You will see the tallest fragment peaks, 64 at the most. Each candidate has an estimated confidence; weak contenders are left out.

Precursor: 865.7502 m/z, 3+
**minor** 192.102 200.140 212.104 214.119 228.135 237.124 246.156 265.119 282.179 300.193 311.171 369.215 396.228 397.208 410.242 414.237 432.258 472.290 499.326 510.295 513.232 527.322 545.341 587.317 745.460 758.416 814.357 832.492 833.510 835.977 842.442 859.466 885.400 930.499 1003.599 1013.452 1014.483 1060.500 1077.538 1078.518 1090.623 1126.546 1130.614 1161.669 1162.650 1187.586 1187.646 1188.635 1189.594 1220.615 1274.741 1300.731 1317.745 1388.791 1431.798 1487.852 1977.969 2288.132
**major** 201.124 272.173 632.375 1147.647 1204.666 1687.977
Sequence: YTPNVSDATEAQIQM(ox)ATK(carb)DSIPR (confidence 0.40)
Neutral mass: 2594.229 Da
Peak labels: 228.135 [y4-NH3²⁺] | 237.124 [a2] | 265.119 [b2] | 272.173 [y2] | 472.290 [y4] | 587.317 [y5] | 758.416 [y6] | 842.442 [y7-NH3] | 859.466 [y7] | 930.499 [y8] | 1077.538 [y9] | 1187.586 [y10-H2O]

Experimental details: Species sampled: Enterobacter cloacae. Recorded for this sample: strain: ATCC 23355; material: cell lysate; extract: streptavidin enrichment of click-labelled proteins. Digestion protease: trypsin. Spectra were acquired on Q Exactive Plus. Fragments with a clear isotope pattern were recalculated as singly charged ions.